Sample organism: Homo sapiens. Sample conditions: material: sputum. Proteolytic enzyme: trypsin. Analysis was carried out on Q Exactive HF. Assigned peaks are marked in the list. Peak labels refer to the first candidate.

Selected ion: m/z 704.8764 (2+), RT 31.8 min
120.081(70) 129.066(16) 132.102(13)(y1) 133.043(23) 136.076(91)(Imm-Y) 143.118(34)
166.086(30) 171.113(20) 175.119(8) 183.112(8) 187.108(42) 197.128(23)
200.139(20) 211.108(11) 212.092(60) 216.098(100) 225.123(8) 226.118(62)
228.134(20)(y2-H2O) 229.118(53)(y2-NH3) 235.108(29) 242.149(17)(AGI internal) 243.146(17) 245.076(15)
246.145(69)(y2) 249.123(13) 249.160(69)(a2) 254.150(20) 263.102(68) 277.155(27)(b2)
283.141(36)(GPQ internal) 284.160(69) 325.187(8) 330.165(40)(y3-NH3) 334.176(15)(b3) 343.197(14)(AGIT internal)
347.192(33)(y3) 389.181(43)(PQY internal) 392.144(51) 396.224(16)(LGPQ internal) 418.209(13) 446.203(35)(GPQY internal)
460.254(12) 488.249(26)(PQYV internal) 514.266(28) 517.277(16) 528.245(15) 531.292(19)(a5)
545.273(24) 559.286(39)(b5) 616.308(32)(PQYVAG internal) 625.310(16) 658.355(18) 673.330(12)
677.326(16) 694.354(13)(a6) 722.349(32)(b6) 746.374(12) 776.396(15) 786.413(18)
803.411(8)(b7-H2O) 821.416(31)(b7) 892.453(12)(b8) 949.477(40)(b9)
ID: YLGPQYVAGITNL (confidence 99%)
Formula: C66H101N15O19 | Precursor mass error: -1.1 ppm | Matched intensity: 45% | Cleavages seen: 10 of 12 | Protein: Lactotransferrin (LTF, P02788) | Position in protein: 681-693 | Taxon: Homo sapiens | Specificity: one end was not made by the enzyme